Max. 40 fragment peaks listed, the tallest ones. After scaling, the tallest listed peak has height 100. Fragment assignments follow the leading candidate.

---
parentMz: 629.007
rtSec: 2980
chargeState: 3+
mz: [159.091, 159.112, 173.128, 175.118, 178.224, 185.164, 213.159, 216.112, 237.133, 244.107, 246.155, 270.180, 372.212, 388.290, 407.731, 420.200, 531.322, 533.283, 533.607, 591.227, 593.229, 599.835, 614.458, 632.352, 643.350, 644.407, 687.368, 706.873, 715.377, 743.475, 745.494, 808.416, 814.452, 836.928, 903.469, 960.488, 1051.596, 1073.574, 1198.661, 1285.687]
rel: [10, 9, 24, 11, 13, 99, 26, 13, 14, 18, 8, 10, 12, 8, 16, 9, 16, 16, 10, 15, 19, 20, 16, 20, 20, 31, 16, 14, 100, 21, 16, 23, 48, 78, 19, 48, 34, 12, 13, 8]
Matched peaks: 175.118 y1+, 246.155 y2+, 531.322 y5+, 644.407 y6+, 743.475 y7+, 1051.596 y11+, 1198.661 y12+, 599.835 y12++, 1285.687 y13+, 643.350 y13++, 715.377 y15++, 808.416 y16++, 836.928 y17++, 213.159 b2+, 270.180 b3+, 185.164 a2+, 216.112 internal GW-CO, 237.133 internal HV, 244.107 internal GW, 159.091 imm W
Top hit: LVGWGSSFGGGHVLTLAAR
Match confidence: confident
Alternatives: none
Modified residues: none; Formula: C86H133N25O23; Monoisotopic mass: 1884.0006 Da; Bonds covered: 11 of 18; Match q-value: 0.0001; From protein: Alpha/beta hydrolase (MSMEG_4450, A0R0N6); Position in protein: 111-129; Organism: Mycolicibacterium smegmatis; Stretches of unproven order: L1-V2, G5-S6, G9-H12, T15-A17
Likely also present: RYPGGVLAIGGDVVLMNR (3+), giving 420.200 y3+, 533.283 y4+, 632.352 y5+, 814.452 b8+, 903.469 y8+, 960.488 y9+, 1073.574 y10+

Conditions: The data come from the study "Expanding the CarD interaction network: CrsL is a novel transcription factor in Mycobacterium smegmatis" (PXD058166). The sample material stems from Mycolicibacterium smegmatis. Recorded for this sample: material: cells; genotype: ApeB-FLAG; treatment: anhydrotetracycline induction; dose: 10 ng/mL anhydrotetracycline; time: stationary phase (24 h); medium: Middlebrook 7H9 with 0.2% glycerol and 0.05% Tween 80; extract: anti-FLAG immunoprecipitation eluate. Digestion enzyme: trypsin. Instrument = Orbitrap Fusion Lumos; fragmentation = HCD.